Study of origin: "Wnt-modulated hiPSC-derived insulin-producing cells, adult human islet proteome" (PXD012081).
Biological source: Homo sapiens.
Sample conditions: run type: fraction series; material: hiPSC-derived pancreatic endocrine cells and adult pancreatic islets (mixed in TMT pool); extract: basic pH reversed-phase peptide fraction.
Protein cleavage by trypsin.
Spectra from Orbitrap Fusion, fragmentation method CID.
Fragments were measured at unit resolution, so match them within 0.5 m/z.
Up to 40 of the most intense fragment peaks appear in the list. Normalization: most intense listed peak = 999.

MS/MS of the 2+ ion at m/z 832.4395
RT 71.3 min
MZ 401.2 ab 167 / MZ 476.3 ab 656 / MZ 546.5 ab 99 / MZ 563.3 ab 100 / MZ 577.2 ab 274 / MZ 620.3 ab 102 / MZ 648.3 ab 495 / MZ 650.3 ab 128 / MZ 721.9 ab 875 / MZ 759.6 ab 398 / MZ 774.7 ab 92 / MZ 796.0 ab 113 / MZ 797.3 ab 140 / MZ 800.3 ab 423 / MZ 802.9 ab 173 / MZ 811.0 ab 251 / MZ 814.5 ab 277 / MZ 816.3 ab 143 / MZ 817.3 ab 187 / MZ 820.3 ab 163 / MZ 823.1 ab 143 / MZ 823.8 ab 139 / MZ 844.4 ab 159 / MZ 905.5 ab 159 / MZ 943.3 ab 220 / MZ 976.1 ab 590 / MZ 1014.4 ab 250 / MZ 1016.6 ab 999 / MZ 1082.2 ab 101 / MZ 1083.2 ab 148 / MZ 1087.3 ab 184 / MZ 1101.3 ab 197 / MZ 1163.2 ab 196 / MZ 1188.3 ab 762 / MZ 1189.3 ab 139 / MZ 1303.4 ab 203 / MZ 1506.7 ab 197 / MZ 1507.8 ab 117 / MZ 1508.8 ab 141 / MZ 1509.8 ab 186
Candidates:
* [+229.1629]-MDTAPVVASPYQR | 99%
Theoretical neutral mass: 1662.8602 Da | Mass error: +2.5 ppm | Explained intensity: 51% | Bonds covered: 8 of 12 | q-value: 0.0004 | Taxon: Homo sapiens | Measured neutral mass: 1662.864 Da | Residues the ladder does not order: P5-V6, P10-R13
Peak labels: 563.3: y4 | 650.3: y5 | 820.3: y7 | 1016.6: y9 | 1087.3: y10 | 1188.3: y11 | 1303.4: y12 | 476.3: b2 | 577.2: b3 | 648.3: b4 | 844.4: b6 | 943.3: b7 | 1014.4: b8 | 1101.3: b9 | 620.3: a4 | 816.3: a6 | 823.1: precursor-H2O²⁺ | 1189.3: y11 M+1